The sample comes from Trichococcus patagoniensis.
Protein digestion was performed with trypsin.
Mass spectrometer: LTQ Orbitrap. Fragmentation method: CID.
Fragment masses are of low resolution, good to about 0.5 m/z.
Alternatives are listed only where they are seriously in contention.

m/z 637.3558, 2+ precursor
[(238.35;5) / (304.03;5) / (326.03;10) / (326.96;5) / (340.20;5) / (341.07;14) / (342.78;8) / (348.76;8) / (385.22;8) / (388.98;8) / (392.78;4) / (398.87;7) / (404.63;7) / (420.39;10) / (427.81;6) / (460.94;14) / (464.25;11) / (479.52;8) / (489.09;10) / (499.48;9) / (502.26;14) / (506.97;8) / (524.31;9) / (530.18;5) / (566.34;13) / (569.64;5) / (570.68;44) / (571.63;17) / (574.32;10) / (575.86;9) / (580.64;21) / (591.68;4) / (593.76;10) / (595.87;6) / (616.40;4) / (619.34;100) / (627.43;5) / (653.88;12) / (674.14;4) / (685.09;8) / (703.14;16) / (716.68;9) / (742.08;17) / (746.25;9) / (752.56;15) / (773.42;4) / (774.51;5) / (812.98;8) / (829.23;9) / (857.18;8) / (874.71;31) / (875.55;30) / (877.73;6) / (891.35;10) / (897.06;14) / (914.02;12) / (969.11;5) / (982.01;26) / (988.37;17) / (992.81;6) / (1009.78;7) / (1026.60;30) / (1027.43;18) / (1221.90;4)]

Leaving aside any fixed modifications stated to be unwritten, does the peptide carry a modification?
The answer is no.

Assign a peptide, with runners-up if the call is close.
* TAIITANQTLLD (0.99)

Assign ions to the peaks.
460.94 is y4; 685.09 is b7 or y6-18; 703.14 is y6; 857.18 is y8-18; 988.37 is y9

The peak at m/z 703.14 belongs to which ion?
At m/z 703.14 the ion is y6, which denotes the last 6 residues (NQTLLD), charge 1+.

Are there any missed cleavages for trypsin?
None.

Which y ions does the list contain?
y4, y6 and y9.